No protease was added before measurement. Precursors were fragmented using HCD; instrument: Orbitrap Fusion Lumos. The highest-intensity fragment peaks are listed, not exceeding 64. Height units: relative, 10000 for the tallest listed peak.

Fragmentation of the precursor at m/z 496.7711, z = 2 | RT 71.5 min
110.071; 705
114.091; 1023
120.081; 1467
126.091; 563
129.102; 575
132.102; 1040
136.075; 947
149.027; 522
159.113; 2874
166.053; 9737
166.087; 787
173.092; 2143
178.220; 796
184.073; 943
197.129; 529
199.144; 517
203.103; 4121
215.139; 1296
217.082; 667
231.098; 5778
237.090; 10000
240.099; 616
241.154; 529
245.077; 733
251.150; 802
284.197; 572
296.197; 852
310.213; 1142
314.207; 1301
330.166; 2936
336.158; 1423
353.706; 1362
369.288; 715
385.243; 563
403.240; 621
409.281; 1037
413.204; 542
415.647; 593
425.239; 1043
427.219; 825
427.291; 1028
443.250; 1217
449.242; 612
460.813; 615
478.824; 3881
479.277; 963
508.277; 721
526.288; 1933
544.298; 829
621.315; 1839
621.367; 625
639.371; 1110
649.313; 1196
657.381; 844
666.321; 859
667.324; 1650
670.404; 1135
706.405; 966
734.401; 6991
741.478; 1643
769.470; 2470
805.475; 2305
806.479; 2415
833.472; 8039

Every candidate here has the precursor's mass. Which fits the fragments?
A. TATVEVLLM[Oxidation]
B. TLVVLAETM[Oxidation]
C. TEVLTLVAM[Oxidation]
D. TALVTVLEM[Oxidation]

Candidate C.

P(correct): 99%
Fragment ions:
166.053	y1
173.092	y2-CH4SO
203.103	a2
231.098	b2
237.090	y2
284.197	internal LVA
296.197	internal VLT-H2O
314.207	internal VLT
330.166	b3
336.158	y3
385.243	y4-CH4SO
425.239	b4-H2O
427.291	internal VLTL
443.250	b4
449.242	y4
526.288	b5-H2O
544.298	b5
639.371	b6-H2O
657.381	b6